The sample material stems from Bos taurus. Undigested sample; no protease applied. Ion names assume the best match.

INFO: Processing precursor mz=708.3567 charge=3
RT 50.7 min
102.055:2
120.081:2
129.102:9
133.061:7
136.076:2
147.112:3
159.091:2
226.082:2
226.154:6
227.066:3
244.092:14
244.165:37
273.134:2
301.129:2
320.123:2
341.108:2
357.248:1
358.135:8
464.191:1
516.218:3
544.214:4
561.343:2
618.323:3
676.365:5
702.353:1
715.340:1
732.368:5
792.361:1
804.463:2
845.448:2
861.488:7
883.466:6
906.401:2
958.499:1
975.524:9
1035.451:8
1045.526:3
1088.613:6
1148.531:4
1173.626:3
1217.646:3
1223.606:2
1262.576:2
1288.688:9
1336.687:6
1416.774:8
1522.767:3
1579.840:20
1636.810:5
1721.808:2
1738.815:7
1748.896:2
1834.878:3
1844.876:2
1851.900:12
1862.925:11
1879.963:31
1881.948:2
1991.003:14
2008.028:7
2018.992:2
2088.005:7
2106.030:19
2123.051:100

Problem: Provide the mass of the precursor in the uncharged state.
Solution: 2122.048 Da, i.e. (m/z − 1.00728) × 3.

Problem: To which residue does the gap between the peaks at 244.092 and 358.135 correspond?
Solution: The observed gap, 114.043, agrees with the residue mass of asparagine (N), 114.043.

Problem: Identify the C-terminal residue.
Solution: Lysine [K].

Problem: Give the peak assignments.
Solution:
147.112: y(1)
244.165: y(2)
357.248: y(3)
561.343: y(5)
676.365: y(6)
804.463: y(7)
861.488: y(8)
975.524: y(9)
1088.613: y(10)
1217.646: y(11)
1288.688: y(12)
1416.774: y(13)
1579.840: y(14)
883.466: y(15) 2+
1879.963: y(16)
2008.028: y(17)
244.092: b(2)
358.135: b(3)
544.214: b(4)
906.401: b(7)
1035.451: b(8)
1148.531: b(9)
1262.576: b(10)
129.102: y(1)-H2O
226.154: y(2)-H2O
958.499: y(9)-NH3
1748.896: y(15)-NH3
1862.925: y(16)-NH3
1991.003: y(17)-NH3
226.082: b(2)-H2O
227.066: b(2)-NH3
341.108: b(3)-NH3
715.340: b(12)-H2O 2+
516.218: a(4)
702.353: prec-H2O 3+
2123.051: prec
273.134: internal-NW-CO
301.129: internal-NW
320.123: internal-DGF
464.191: internal-NWY
102.055: immonium E
120.081: immonium F
136.076: immonium Y
159.091: immonium W

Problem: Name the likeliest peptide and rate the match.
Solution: DQNWYKAELNGKDGFIPK (very strong, 99%)

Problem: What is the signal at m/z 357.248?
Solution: The signal at m/z 357.248 is annotated y(3): the last 3 residues (IPK), charge 1+.